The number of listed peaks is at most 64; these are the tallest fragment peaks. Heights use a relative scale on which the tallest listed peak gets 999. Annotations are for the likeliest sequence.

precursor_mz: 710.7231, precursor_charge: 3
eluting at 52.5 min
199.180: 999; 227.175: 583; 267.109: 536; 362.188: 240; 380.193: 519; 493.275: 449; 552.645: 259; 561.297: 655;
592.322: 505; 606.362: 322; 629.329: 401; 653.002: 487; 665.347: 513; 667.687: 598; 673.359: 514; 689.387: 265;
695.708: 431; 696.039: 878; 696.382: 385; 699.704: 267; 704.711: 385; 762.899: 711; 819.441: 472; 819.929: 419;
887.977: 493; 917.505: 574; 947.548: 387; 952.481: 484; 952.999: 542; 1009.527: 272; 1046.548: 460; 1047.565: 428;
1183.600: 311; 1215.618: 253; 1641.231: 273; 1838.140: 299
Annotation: 561.297 y5+ | 689.387 y6+ +K | 917.505 y8+ +DI | 1046.548 y9+ +E | 1183.600 y10+ +H | 762.899 y13++ +VLE | 819.441 y14++ +I | 887.977 y15++ +H | 952.481 y16++ +E | 227.175 b2+ +II | 493.275 b4+ +EH | 606.362 b5+ +I | 947.548 b8+ +VLE | 199.180 a2+ | 704.711 prec-H2O+++ | 267.109 internal EH | 380.193 internal IEH
Sequence: IIEHIVLEHEDIKATNQK [very strong, 99%]
PTMs: none; Molecular formula: C94H156N26O30; Calculated monoisotopic mass: 2129.1481 Da; Mass error: -0.3 ppm; Bond coverage: 9 of 17; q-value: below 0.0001; Source protein: non-reducing end alpha-L-arabinofuranosidase (BATR1942_12120, A0ABN3ZCB6); Neutral mass: 2129.147 Da; Order taken from the database: V6-E8, D11-I12, A14-K18

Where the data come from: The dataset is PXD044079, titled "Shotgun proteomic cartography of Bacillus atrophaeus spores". Taxonomy: Bacillus atrophaeus ATCC 9372. Sample conditions: strain: ATCC 9372; material: spores; extract: SDS-PAGE single band, trypsin digest. Protease for the digest: trypsin. Acquisition was done on Q Exactive HF.